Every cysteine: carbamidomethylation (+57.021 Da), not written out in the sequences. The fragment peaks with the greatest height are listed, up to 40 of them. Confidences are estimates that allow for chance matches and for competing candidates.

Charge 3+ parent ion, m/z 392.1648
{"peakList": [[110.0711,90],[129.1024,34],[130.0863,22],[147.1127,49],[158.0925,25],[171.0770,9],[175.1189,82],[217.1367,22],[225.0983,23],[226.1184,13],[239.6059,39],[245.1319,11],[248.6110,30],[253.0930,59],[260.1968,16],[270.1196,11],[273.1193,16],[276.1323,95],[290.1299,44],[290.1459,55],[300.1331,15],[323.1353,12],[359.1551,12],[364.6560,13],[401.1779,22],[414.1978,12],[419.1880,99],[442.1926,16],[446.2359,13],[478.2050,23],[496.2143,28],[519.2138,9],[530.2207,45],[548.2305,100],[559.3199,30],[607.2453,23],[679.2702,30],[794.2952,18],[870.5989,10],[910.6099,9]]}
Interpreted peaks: immonium H (110.07); y1-NH3 (158.09); y1 (175.12); a2 (225.10); b4-H2O²⁺ (239.61); b4²⁺ (248.61); b2 (253.09); y2-NH3 (273.12); y2 (290.15); internal-DKD (359.16); y3-H2O (401.18); y3 (419.19); b4-H2O (478.21); b4 (496.21); y8²⁺ (519.21); y4-H2O (530.22); y4 (548.23); y5 (679.27); y6 (794.30)
Call: HDKDMEEDR (0.99)
Modified residues: none; Molecular formula: C45H71N15O20S; Monoisotopic mass: 1173.4721 Da; Source protein: Nesprin-2 (SYNE2, Q8WXH0); Residues: 4146-4154; Neutral mass: 1173.473 Da; Stretches of unproven order: none

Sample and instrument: The specimen is from Homo sapiens. Sample details: clinical group: histologically normal; time: adult; material: ovary; extract: SDS-PAGE gel protein fractionation; method: gel fractionation, LTQ Orbitrap Elite; fraction: 03. The proteins had been digested by trypsin. Fragmentation was carried out by HCD.